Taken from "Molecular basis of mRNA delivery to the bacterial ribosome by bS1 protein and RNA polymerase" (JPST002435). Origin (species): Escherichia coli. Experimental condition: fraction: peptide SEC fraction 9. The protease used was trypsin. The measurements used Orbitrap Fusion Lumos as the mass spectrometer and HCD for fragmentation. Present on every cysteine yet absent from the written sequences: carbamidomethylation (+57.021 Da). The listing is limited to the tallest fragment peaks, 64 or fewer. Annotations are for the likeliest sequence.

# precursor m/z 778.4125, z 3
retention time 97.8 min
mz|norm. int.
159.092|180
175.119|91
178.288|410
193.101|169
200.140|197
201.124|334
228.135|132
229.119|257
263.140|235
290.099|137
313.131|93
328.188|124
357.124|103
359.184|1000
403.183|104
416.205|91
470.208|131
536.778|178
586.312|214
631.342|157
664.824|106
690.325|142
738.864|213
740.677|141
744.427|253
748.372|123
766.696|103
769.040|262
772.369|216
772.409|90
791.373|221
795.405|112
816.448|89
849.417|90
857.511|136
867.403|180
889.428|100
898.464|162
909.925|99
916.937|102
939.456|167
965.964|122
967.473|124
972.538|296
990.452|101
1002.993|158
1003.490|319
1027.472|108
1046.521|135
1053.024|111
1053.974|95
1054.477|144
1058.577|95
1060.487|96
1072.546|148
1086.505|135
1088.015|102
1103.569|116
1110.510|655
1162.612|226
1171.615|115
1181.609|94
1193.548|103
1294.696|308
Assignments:
- y1 +R, 175.119
- y5, 631.342
- y6 +L, 744.427
- y7 +I, 857.511
- y8 +D, 972.538
- y9 +W[+3.9949], 1162.612
- b9, 1072.546
- b9^2, 536.778
- b10 +V, 1171.615
- b10^2, 586.312
- b12^2 +W[+3.9949]D, 738.864
- b13^2 +I, 795.405
- precursor-H2O^3, 772.409
- Imm-W, 159.092
Sequences that fit:
#1 KMVEREEAVVW[+3.9949]DILDEVIR [40%]
#2 none of these [60%]
Measured neutral mass: 2332.216 Da